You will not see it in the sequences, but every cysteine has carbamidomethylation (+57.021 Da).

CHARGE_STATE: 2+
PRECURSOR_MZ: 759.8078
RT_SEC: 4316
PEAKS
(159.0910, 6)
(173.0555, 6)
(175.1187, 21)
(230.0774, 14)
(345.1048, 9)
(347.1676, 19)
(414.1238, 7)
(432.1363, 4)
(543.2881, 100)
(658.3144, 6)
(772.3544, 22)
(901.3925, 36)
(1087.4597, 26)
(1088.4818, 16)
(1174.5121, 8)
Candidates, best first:
1. DGGDSWENDPVGDR (confident)
Calculated mass: 1517.6019 Da
Mass error: -0.5 ppm
Matched intensity: 86%
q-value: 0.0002
Neutral mass: 1517.601 Da
Residues the ladder does not order: D1-G2, P10-V11, G12-D13
Explained peaks: 159.0910 -> Imm-W | 173.0555 -> b2 | 175.1187 -> y1 | 230.0774 -> b3 | 345.1048 -> b4 | 347.1676 -> y3 | 414.1238 -> b5-H2O | 432.1363 -> b5 | 543.2881 -> y5 | 658.3144 -> y6 | 772.3544 -> y7 | 901.3925 -> y8 | 1174.5121 -> y10

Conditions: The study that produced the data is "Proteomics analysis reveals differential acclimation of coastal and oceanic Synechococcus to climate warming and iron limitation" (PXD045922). enzyme=trypsin. Tandem mass spectra were obtained on Q Exactive.